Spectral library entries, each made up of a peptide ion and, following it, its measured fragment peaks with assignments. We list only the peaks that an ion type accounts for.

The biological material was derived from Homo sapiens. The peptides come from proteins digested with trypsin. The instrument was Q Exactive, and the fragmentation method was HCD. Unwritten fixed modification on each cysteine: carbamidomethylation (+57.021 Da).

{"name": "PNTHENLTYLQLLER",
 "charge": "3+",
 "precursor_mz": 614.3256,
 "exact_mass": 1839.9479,
 "mz": [101.0716, 110.0721, 136.0762, 175.1193, 197.1288, 199.1808, 200.1398, 212.1030, 215.1394, 216.0981, 227.1759, 228.1349, 242.1502, 243.1343, 304.1624, 320.6937, 347.1516, 403.6947, 417.2469, 445.2130, 450.2102, 454.2168, 530.3312, 579.2524, 640.3795, 641.3660, 658.3906, 693.2971, 771.4738, 806.3779, 889.4207, 907.4266, 934.5380, 1035.5834],
 "relInt": [0.25, 0.33, 1.00, 0.47, 0.09, 0.12, 0.08, 0.08, 0.09, 0.09, 0.07, 0.07, 0.15, 0.07, 0.14, 0.10, 0.35, 0.11, 0.30, 0.39, 0.07, 0.10, 0.54, 0.10, 0.08, 0.20, 0.61, 0.17, 0.44, 0.14, 0.21, 0.08, 0.33, 0.13],
 "ann": ["immonium Q", "immonium H", "immonium Y", "y1", "LT-H2O internal", "LL-CO internal", "NL-CO internal", "b2", "LT internal", "NT internal", "LL internal", "NL internal", "LQ internal", "LE internal", "y2", "y5-H2O++", "b6++", "b7++", "y3", "b8-H2O++", "b4", "b8++", "y4", "b5", "y5-H2O", "y5-NH3", "y5", "b6", "y6", "b7", "b8-H2O", "b8", "y7", "y8"]}
Match confidence: 99%

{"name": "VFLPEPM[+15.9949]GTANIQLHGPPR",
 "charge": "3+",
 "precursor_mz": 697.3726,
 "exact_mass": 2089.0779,
 "mz": [101.0717, 110.0720, 120.0814, 175.1193, 199.1081, 200.1392, 219.1496, 227.1030, 228.1346, 245.0959, 247.1446, 251.1505, 282.1569, 360.2286, 369.2251, 426.2470, 563.3066, 630.8451, 676.3906, 704.3649, 720.8908, 743.8835, 744.3843, 752.8902, 804.4503, 833.9375, 865.9432, 917.5331, 1031.5778, 1102.6102, 1260.6857],
 "relInt": [0.10, 0.28, 0.36, 0.08, 0.21, 0.06, 0.78, 0.28, 0.13, 0.14, 1.00, 0.07, 0.10, 0.05, 0.21, 0.44, 0.27, 0.11, 0.12, 0.06, 0.33, 0.05, 0.06, 0.50, 0.13, 0.06, 0.07, 0.05, 0.08, 0.05, 0.07],
 "ann": ["immonium Q", "immonium H", "immonium F", "y1", "PE-CO internal", "NI-CO internal", "a2", "PE internal", "NI internal", "PM[+15.9949] internal", "b2", "LH internal", "y5++", "b3", "y3", "y4", "y5", "y12++", "y6", "y13++", "y14-CH4SO++", "y14-H2O++", "y14-H2O++ isotope", "y14++", "y7", "y16-CH4SO++", "y16++", "y8", "y9", "y10", "y12"]}
Match confidence: 90%